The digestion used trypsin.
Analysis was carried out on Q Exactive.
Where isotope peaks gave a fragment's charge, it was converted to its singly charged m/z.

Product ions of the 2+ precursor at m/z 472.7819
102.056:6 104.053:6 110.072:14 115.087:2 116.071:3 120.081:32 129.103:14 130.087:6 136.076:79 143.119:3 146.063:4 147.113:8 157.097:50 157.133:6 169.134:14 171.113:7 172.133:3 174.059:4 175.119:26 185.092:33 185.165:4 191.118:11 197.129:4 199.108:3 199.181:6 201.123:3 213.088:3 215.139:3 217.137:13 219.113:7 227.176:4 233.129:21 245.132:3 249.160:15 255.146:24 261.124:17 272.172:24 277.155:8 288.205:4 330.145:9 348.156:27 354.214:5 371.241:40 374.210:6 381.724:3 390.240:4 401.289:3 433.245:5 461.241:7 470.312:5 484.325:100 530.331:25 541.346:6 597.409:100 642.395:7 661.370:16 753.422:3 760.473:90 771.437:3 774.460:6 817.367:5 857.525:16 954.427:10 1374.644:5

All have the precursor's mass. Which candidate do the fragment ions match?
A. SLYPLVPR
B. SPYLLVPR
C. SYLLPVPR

B
Matches (b and y ions) = 7 for A, 10 for B and 4 for C.

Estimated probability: 99%
Peak labels: 175.119 -> y1; 272.172 -> y2; 371.241 -> y3; 484.325 -> y4; 597.409 -> y5; 760.473 -> y6; 857.525 -> y7; 185.092 -> b2; 348.156 -> b3; 461.241 -> b4; 255.146 -> y2-NH3; 354.214 -> y3-NH3; 330.145 -> b3-H2O; 157.097 -> a2; 433.245 -> a4; 169.134 -> internal VP-CO; 197.129 -> internal VP; 199.181 -> internal LL-CO; 227.176 -> internal LL; 233.129 -> internal PY-CO; 249.160 -> internal YL-CO; 261.124 -> internal PY; 277.155 -> internal YL; 374.210 -> internal PYL; 390.240 -> internal YLL; 136.076 -> imm Y